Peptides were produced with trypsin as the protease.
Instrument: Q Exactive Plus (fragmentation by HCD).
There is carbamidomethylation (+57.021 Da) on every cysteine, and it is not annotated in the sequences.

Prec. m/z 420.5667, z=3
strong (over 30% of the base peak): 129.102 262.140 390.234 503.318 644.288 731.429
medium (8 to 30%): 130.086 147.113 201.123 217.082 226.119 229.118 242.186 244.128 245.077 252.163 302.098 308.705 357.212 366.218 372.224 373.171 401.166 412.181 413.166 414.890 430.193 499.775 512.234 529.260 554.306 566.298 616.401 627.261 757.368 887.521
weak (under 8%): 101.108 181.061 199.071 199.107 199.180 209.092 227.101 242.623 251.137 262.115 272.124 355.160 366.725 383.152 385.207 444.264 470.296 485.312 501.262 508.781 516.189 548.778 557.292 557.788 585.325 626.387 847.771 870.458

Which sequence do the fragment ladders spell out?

The precursor's neutral mass is 1258.678 Da, given m/z 420.5667 and charge 3+.

y series, read from the C-terminus, beginning at water plus a proton (19.018):
y1 147.113: +128.095 = K
y2 262.140: +115.027 = D
y3 390.234: +128.094 = K
y4 503.318: +113.084 = L/I
y5 616.401: +113.083 = L/I
y6 731.429: +115.028 = D
y ion 887.521: +156.092 = a gap (could be R, or G + V, in either order)
The gap from the last y ion to the whole peptide (MH+) is 372.16, which corresponds to a gap consistent with W + W

From the N-terminus, the b series, with one proton (1.007) as its origin:
b2 244.128: +243.121 = a gap (could be D + K, or G + W, or R + S, in either order)
b3 373.171: +129.043 = E
b4 430.193: +57.022 = G
b5 529.260: +99.067 = V
b6 644.288: +115.028 = D
b7 757.368: +113.080 = L/I
b8 870.458: +113.090 = L/I
Beyond the last b ion, up to the whole peptide (MH+, less water): 371.22 = a gap (residues unknown)

So far the sequence reads [243.121 Da]EGVDLLKDK, with masses in place of the unread parts. Any L could be I.

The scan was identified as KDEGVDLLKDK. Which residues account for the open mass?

243.121 Da is KD, whose residues add up to 243.122.
Whole peptide: calculated 1258.677 Da, measured 1258.678.

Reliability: 0.99
Assigned peaks:
* 101.108 = a1
* 129.102 = y1-H2O
* 130.086 = y1-NH3
* 147.113 = y1
* 201.123 = DL-CO internal
* 217.082 = DE-CO internal
* 226.119 = b2-H2O
* 227.101 = b2-NH3
* 229.118 = DL internal
* 242.186 = LK internal
* 244.128 = b2
* 245.077 = DE internal
* 252.163 = y4^2
* 262.140 = y2
* 272.124 = GVD internal
* 302.098 = DEG internal
* 308.705 = y5^2
* 355.160 = b3-H2O
* 357.212 = y6-H2O^2
* 366.218 = y6^2
* 372.224 = y3-H2O
* 373.171 = b3
* 385.207 = GVDL internal
* 390.234 = y3
* 401.166 = DEGV internal
* 412.181 = b4-H2O
* 413.166 = b4-NH3
* 414.890 = precursor-NH3^3
* 430.193 = b4
* 444.264 = y8^2
* 470.296 = DLLK internal
* 485.312 = y4-H2O
* 499.775 = b9^2
* 503.318 = y4
* 508.781 = y9^2
* 512.234 = b5-NH3
* 529.260 = b5
* 548.778 = b10-NH3^2
* 557.292 = b10^2
* 557.788 = y10-NH3^2
* 566.298 = y10^2
* 616.401 = y5
* 627.261 = b6-NH3
* 644.288 = b6
* 731.429 = y6
* 757.368 = b7
* 870.458 = b8
* 887.521 = y8